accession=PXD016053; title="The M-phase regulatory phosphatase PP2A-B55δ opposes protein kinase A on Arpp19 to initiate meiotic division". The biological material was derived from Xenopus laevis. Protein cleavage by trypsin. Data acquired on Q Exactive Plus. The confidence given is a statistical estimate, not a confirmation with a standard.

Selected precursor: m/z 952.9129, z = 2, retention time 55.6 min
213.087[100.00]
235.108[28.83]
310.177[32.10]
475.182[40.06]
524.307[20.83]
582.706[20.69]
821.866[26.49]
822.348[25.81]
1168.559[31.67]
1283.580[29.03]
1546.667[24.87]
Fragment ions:
m/z 310.177: y2+ +YK
m/z 524.307: y4+ +TL
m/z 1168.559: y10+
m/z 1283.580: y11+ +D
m/z 821.866: y14++ +PDF
m/z 475.182: b4+
m/z 235.108: a2+
m/z 213.087: internal PD
Potential peptides:
  DFPDFDSNQDAETLYK - probable
Chemical formula: C84H117N19O32; Monoisotopic mass: 1903.8112 Da; Share of listed intensity explained: 81%; Bonds covered: 6 of 15; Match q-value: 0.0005; Precursor neutral mass: 1903.811 Da; Order not fixed by the main ion series: D1-F2, P3-D4, S7-E12, T13-L14, Y15-K16